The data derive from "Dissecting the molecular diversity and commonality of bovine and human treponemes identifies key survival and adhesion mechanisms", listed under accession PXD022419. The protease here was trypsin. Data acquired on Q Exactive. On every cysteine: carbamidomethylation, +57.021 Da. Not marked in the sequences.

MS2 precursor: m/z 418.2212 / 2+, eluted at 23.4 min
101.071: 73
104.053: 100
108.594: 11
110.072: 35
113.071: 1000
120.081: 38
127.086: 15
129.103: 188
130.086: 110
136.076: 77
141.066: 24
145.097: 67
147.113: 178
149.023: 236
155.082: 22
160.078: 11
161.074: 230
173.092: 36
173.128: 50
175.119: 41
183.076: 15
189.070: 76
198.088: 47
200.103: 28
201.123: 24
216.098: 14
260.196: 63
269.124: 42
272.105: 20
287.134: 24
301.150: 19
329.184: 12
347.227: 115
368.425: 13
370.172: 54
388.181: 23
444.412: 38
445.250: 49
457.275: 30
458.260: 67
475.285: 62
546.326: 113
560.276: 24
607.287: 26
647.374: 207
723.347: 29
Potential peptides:
1) GMTAQSLK (confidence 0.99)
Monoisotopic mass: 834.4269 Da
Mass error: +1.1 ppm
Share of listed intensity explained: 46%
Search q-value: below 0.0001
From protein: Lipoprotein LPP20-like domain-containing protein (FUT82_13785, A0A0B7GUR4)
Matched peaks: 101.071 -> immonium Q, 104.053 -> immonium M, 129.103 -> y1-18, 130.086 -> y1-17, 147.113 -> y1, 161.074 -> a2, 189.070 -> b2, 260.196 -> y2, 269.124 -> int(AQS-18), 272.105 -> b3-18, 287.134 -> int(AQS), 301.150 -> int(TAQ), 329.184 -> int(QSL), 347.227 -> y3, 388.181 -> int(TAQS), 457.275 -> y4-18, 458.260 -> y4-17, 475.285 -> y4, 546.326 -> y5, 647.374 -> y6